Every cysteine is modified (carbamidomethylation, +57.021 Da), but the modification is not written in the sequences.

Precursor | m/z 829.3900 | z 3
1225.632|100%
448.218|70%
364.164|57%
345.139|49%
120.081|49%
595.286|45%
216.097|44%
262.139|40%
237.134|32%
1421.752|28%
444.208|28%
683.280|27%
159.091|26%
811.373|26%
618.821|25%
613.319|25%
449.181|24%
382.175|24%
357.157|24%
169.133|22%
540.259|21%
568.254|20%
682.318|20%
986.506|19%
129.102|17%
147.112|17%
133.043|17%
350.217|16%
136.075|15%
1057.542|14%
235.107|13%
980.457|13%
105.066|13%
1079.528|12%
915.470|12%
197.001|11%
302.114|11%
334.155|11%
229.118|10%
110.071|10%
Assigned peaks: [(110.071, "immonium H"), (129.102, "y1-H2O"), (133.043, "immonium C(cam)"), (147.112, "y1"), (216.097, "b2"), (345.139, "b3"), (357.157, "int(CPV)"), (444.208, "b4"), (613.319, "y12++"), (915.470, "y8"), (986.506, "y9"), (1057.542, "y10"), (1225.632, "y12"), (1421.752, "y14")]
Best match: SQEVVETMCPVPAAATSNVHMVK picked at isotope +1
Reliability: 90%
Mods: only the fixed ones | Formula: C104H173N29O35S3 | Calculated mass: 2484.1811 Da | Matched intensity: 38% | Bonds covered: 9 of 22 | Species: Homo sapiens | Residues whose order the peaks leave open: S1-Q2, V5-C9, P10-V11, P12-A13, T16-V22

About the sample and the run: The sample under study is from Homo sapiens. Recorded for this sample: strain: HEK293; material: cells; extract: total proteome; method: SILAC labelling; fraction: 03. Protein cleavage by trypsin. Fragmented by HCD.